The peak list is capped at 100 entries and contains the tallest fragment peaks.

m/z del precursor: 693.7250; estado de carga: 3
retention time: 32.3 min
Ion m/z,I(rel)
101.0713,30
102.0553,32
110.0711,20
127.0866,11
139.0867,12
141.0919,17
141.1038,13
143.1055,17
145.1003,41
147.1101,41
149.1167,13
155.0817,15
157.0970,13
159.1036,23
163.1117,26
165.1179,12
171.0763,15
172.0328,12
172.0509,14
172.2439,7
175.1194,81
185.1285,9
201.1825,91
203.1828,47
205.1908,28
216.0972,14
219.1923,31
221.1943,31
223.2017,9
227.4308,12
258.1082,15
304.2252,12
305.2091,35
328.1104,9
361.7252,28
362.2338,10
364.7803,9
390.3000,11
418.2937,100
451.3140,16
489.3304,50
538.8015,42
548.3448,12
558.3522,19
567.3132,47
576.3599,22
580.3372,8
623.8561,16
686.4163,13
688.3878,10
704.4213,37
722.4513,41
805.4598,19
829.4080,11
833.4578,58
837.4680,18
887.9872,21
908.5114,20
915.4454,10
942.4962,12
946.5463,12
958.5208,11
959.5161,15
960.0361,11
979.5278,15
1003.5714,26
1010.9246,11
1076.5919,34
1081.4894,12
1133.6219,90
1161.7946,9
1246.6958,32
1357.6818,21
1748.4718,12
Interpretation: [iTRAQ8plex]-LASQELGPAADK[iTRAQ8plex]DR, high, 99%
Elemental formula: C75[13C]14H151N25[15N]2O29 | Monoisotopic mass: 2078.1581 Da | Mass error: -2.4 ppm | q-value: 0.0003 | Residues whose order the peaks leave open: P8-A9, K12-D13
Annotated peaks:
* 101.07 = imm(Q)
* 102.06 = imm(E)
* 127.09 = internal GP-CO
* 155.08 = internal GP
* 175.12 = y1
* 216.10 = internal SQ
* 258.11 = internal QE
* 305.21 = cleaved tag
* 361.73 = y3²⁺
* 390.30 = a1
* 418.29 = b1
* 489.33 = b2
* 538.80 = y7²⁺
* 558.35 = b3-H2O
* 567.31 = y8²⁺
* 576.36 = b3
* 623.86 = y9²⁺
* 686.42 = b4-H2O
* 688.39 = y10²⁺
* 704.42 = b4
* 722.45 = y3
* 833.46 = b5
* 837.47 = y4
* 908.51 = y5
* 946.55 = b6
* 1003.57 = b7
* 1076.59 = y7
* 1133.62 = y8
* 1246.70 = y9

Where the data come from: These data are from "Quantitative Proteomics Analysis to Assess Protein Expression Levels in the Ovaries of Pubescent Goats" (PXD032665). Source species: Capra hircus. Recorded for this sample: strain: Anhui white goat; material: ovary; itraq mix: prepubertal and pubertal ovaries. Cleaved with trypsin. The data come from Q Exactive HF.